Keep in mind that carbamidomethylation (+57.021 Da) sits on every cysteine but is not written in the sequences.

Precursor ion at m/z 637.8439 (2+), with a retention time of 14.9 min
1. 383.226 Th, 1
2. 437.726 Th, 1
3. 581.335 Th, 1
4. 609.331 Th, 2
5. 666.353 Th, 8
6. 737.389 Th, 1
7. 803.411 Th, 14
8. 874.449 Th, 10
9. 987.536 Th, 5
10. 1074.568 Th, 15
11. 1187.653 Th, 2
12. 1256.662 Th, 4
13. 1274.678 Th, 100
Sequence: SLSLAHQTYVR [0.99]
Chemical formula: C56H91N17O17; Calculated monoisotopic mass: 1273.6779 Da; Precursor error: -3.6 ppm; Share of listed intensity explained: 97%; Bond coverage: 7 of 10; Protein: CAP20-like protein (PDIGIT_LOCUS8501, A0A9W4XNX9); Residues: 53-63; Species: Periconia digitata; Measured neutral mass: 1273.673 Da; Residues whose order the peaks leave open: T8-R11
Peaks accounted for:
1. 383.226 Th, 1 (b4-H2O)
2. 437.726 Th, 1 (y7^2+)
3. 581.335 Th, 1 (a6)
4. 609.331 Th, 2 (b6)
5. 666.353 Th, 8 (y5)
6. 737.389 Th, 1 (b7)
7. 803.411 Th, 14 (y6)
8. 874.449 Th, 10 (y7)
9. 987.536 Th, 5 (y8)
10. 1074.568 Th, 15 (y9)
11. 1187.653 Th, 2 (y10)
12. 1256.662 Th, 4 (?)
13. 1274.678 Th, 100 (p)

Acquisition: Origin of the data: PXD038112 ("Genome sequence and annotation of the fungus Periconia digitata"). The sample under study is from Periconia digitata. Experimental condition: strain: Y3 (CNCM I-4278); material: mycelium. For digestion, trypsin was used. MS instrument: timsTOF Pro.